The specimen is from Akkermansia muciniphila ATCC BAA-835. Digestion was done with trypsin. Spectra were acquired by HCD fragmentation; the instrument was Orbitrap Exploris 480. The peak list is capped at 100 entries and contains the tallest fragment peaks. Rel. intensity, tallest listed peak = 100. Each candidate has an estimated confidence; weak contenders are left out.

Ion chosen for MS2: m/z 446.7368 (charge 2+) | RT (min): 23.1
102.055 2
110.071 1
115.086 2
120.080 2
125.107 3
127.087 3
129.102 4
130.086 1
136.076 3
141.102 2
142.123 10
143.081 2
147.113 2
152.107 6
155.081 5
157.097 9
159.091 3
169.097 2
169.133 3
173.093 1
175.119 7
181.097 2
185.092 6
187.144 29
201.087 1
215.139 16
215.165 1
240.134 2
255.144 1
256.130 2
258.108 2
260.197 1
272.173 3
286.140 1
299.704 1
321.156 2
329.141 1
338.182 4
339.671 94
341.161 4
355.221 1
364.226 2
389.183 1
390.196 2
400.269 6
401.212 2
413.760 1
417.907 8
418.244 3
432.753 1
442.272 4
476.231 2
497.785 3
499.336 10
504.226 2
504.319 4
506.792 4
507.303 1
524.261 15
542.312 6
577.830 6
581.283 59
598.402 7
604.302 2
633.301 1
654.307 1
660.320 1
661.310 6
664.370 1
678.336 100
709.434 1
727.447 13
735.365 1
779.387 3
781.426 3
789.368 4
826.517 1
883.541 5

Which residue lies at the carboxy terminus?
Arginine, i.e. R.

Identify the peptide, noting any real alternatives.
LTPGWYR
Assignment confidence: 0.99

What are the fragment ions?
127.087 int(PG-CO), 136.076 imm(Y), 155.081 int(PG), 159.091 imm(W), 175.119 y1, 187.144 a2, 215.139 b2, 256.130 int(TPG), 321.156 y2-NH3, 338.182 y2, 339.671 y5²⁺, 341.161 int(PGW), 390.196 y6²⁺, 504.226 int(PGWY), 524.261 y3, 581.283 y4, 661.310 y5-NH3, 678.336 y5, 779.387 y6

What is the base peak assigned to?
Ion: y5. m/z: 678.336. Corresponds to the last 5 residues (PGWYR), charge 1+.

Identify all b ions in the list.
b2.

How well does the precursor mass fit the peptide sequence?
We calculate m/z 446.7374, so the error is -1.4 ppm.

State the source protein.
Verru_Chthon cassette protein A (Amuc_0172, B2ULX2), residues 877 to 883; it is shared, with other genes numbering 1.